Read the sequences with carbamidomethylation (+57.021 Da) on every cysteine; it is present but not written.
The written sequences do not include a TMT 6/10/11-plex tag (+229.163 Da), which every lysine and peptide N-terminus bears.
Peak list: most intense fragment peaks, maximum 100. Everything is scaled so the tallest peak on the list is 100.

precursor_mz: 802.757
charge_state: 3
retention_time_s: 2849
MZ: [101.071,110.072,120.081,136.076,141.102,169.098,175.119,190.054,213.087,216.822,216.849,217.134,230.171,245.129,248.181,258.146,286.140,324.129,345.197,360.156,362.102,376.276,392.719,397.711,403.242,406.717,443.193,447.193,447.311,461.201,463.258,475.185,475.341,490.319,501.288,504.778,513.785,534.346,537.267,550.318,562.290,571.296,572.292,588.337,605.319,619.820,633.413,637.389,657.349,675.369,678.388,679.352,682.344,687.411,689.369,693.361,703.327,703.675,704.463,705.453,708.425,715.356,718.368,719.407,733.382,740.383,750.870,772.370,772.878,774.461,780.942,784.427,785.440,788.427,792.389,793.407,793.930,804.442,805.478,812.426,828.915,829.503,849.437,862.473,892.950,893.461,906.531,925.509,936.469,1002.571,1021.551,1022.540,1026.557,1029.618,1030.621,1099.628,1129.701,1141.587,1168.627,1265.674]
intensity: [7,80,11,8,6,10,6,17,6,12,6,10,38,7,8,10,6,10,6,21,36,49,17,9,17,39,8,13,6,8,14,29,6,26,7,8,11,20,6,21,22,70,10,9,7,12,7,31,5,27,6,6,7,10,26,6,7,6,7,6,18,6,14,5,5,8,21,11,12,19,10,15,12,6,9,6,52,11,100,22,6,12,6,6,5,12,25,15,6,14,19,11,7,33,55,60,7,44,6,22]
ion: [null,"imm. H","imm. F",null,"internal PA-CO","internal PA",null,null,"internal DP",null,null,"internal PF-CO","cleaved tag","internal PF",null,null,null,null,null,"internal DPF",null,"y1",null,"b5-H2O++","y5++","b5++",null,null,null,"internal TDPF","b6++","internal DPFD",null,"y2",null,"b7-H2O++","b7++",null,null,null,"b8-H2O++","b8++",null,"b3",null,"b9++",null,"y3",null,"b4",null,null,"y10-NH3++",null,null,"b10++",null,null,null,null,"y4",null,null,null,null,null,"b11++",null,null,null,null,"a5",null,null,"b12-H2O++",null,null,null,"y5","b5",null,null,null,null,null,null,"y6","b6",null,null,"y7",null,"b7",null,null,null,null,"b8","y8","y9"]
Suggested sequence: PNFSHLTDPFDTPAFNK
Match confidence: 99%
Formula: C106[13C]8H166N24[15N]2O31
Calculated monoisotopic mass: 2405.2421 Da
Explained intensity: 55%
Bonds covered: 14 of 16
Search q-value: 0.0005
From protein: Nardilysin (Nrdc, P47245)
Residues: 422-438
Organism: Rattus norvegicus

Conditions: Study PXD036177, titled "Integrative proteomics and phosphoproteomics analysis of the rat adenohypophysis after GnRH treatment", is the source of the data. Origin (species): Rattus norvegicus. The protein sample was treated with trypsin for digestion. Note that the data were acquired on Q Exactive HF with HCD fragmentation.